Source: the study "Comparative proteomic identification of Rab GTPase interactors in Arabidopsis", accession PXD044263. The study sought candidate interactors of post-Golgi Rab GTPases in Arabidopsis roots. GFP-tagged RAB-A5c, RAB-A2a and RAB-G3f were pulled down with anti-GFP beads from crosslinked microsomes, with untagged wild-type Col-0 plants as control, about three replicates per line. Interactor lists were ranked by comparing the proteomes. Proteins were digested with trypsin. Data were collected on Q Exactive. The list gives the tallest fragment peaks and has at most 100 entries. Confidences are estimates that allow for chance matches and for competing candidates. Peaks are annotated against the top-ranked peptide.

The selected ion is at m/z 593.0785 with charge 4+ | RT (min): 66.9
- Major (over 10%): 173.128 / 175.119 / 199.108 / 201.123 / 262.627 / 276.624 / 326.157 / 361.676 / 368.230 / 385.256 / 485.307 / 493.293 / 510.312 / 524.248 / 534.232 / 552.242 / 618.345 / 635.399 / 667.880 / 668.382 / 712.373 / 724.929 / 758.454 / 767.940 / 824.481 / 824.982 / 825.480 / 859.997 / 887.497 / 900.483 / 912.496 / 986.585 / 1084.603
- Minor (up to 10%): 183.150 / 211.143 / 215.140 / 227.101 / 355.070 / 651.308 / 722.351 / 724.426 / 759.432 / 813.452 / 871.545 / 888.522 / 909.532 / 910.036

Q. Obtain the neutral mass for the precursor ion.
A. From (m/z − 1.00728) × 4 we get 2368.285 Da.

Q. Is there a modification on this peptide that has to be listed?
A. No, nothing to report.

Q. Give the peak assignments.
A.
| m/z | ion |
|---|---|
| 175.12 | y(1) |
| 385.26 | y(3) |
| 635.40 | y(5) |
| 510.31 | y(8)^2 |
| 667.88 | y(11)^2 |
| 724.43 | y(12)^2 |
| 767.94 | y(13)^2 |
| 824.48 | y(14)^2 |
| 860.00 | y(15)^2 |
| 909.53 | y(16)^2 |
| 227.10 | b(2) |
| 552.24 | b(5) |
| 276.62 | b(5)^2 |
| 651.31 | b(6) |
| 326.16 | b(6)^2 |
| 722.35 | b(7) |
| 361.68 | b(7)^2 |
| 368.23 | y(3)-NH3 |
| 759.43 | y(13)-NH3^2 |
| 534.23 | b(5)-H2O |
| 199.11 | a(2) |
| 524.25 | a(5) |
| 173.13 | internal IS-CO |
| 183.15 | internal LP-CO |
| 201.12 | internal IS |
| 211.14 | internal LP |
| 668.38 | y(11)^2 iso1 |
| 724.93 | y(12)^2 iso1 |
| 824.98 | y(14)^2 iso1 |
| 825.48 | y(14)^2 iso2 |

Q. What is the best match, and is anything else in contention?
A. PETSHVAISLVTDRIDHLPLR
Probability correct: 0.99